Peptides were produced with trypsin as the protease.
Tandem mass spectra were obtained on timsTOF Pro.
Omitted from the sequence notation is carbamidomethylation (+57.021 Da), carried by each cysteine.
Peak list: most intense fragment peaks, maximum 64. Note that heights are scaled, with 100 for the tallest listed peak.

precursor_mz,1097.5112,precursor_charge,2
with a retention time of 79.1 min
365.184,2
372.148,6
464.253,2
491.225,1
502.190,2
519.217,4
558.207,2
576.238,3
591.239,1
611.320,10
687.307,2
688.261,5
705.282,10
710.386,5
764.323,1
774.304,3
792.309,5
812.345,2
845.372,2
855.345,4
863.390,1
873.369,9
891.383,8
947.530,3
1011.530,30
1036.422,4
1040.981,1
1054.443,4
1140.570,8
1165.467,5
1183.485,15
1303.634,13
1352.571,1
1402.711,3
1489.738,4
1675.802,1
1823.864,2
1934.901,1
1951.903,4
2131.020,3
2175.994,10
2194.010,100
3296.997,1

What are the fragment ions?
ion	m/z
y3 +M[+15.9949]AK	365.184
y4 +V	464.253
y5 +F	611.320
y6 +V	710.386
y9 +PGF	1011.530
y10 +E	1140.570
y11 +Y	1303.634
y12 +V	1402.711
y13 +S	1489.738
y15 +GE	1675.802
y17 +EF	1951.903
b3 +NQE	372.148
b4 +F	519.217
b5 +G	576.238
b6 +E	705.282
b7 +S	792.309
b8 +V	891.383
b9 +Y	1054.443
b10 +E	1183.485
y9-CH4SO	947.530
b4-NH3	502.190
b6-NH3	688.261
b7-H2O	774.304
b8-H2O	873.369
b9-H2O	1036.422
b10-H2O	1165.467
a4	491.225
a7	764.323
a8	863.390
p	2194.010

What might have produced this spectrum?
NQEFGESVYEPGFVFVM[+15.9949]AK (almost certain, 99%)

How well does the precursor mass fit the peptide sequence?
The calculated value is m/z 1097.5117, and the resulting error is -0.5 ppm.

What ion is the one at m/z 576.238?
The ion observed at m/z 576.238 is b5. It represents the first 5 residues (NQEFG), charge 1+.